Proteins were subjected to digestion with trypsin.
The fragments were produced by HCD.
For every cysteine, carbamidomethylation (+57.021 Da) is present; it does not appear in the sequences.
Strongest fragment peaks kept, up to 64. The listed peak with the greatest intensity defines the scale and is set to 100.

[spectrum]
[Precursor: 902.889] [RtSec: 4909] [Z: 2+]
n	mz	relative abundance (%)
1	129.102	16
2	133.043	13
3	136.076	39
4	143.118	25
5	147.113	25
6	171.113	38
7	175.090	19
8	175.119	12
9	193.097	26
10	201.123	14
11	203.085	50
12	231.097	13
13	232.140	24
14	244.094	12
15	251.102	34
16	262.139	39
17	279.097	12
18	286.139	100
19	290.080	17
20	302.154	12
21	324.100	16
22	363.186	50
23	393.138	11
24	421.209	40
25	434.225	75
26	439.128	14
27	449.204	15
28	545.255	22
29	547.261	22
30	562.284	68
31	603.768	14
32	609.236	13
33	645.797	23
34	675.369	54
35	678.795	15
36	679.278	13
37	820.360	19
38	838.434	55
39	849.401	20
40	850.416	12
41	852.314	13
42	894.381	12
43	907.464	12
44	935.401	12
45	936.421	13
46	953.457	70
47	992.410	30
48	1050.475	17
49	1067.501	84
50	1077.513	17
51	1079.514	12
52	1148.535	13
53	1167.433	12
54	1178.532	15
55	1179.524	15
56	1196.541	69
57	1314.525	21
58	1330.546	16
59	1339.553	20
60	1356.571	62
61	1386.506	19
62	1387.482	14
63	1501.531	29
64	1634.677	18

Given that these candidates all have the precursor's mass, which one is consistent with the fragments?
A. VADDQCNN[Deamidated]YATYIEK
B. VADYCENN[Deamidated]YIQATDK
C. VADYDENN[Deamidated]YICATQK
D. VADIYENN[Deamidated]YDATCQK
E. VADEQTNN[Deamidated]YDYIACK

Pick B, VADYCENN[Deamidated]YIQATDK. The counts of b and y ions that match are 4 for A, 18 for B, 7 for C, 5 for D and 5 for E.

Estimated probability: 0.98
Interpreted peaks:
147.113	y1
262.139	y2
363.186	y3
434.225	y4
562.284	y5
675.369	y6
838.434	y7
953.457	y8
1067.501	y9
1196.541	y10
1356.571	y11
678.795	y11++
1634.677	y13
171.113	b2
286.139	b3
449.204	b4
609.236	b5
852.314	b7
129.102	y1-H2O
545.255	y5-NH3
936.421	y8-NH3
1050.475	y9-NH3
1178.532	y10-H2O
1179.524	y10-NH3
1339.553	y11-NH3
143.118	a2
421.209	a4
894.381	prec-NH3++
244.094	internal-EN
251.102	internal-DY-CO
279.097	internal-DY
290.080	internal-CE
324.100	internal-YC
393.138	internal-NN[Deamidated]Y
439.128	internal-DYC
133.043	imm. C(cam)
136.076	imm. Y